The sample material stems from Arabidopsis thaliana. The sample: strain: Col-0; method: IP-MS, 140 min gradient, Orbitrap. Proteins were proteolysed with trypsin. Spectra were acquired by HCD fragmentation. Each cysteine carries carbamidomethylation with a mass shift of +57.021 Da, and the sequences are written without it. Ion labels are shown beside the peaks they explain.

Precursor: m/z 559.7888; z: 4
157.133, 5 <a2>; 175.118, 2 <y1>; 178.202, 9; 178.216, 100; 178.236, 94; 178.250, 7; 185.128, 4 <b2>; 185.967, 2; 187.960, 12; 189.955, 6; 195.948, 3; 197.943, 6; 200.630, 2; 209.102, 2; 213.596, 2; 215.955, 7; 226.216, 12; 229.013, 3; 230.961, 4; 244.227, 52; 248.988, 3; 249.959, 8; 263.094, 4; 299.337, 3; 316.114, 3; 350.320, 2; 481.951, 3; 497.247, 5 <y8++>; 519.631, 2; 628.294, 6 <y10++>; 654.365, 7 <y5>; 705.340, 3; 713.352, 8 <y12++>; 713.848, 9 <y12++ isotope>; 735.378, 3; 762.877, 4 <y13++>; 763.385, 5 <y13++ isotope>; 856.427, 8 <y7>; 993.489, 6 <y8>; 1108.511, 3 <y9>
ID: LAVEDALVGLFDHSDHTLQR 0.90
Monoisotopic mass: 2235.1284 Da | Precursor error: -1.0 ppm | Intensity explained: 17% | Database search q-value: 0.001 | Neutral mass: 2235.126 Da | Peptide ends: one end was not made by the enzyme | Stretches of unproven order: L1-A2, V3-L7, G9-L10, S14-D15, H16-Q19